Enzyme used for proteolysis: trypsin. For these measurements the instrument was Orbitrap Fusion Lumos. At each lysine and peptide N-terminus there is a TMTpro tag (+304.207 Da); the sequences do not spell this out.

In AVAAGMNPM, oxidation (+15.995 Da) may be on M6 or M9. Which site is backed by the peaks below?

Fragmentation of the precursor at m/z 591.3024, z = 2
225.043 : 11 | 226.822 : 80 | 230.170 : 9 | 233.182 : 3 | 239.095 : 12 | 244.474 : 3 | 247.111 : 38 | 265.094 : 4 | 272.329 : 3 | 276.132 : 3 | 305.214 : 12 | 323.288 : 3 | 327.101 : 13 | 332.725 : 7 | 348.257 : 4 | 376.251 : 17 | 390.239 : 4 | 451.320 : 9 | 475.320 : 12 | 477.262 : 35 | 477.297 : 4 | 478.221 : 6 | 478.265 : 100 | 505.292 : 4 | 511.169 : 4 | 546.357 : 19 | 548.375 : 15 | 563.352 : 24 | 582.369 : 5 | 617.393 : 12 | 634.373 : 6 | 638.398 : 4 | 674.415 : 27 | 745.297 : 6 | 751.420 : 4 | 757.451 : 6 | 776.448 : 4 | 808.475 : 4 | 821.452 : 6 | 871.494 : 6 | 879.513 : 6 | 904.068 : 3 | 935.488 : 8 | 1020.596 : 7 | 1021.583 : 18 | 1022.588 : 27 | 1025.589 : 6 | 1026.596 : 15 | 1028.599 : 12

The location is M6: AVAAGM[Oxidation]NPM. y2 at 247.111, b6 at 821.452 and b7 at 935.488 will fit M6 but will not fit M9.

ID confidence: very high
Peak labels:
y2	247.11
b1	376.25
b2	475.32
b3	546.36
b4	617.39
b5	674.42
b6	821.45
b7	935.49
b6-CH4SO	757.45
b7-CH4SO	871.49
a1	348.26
cleaved tag	305.21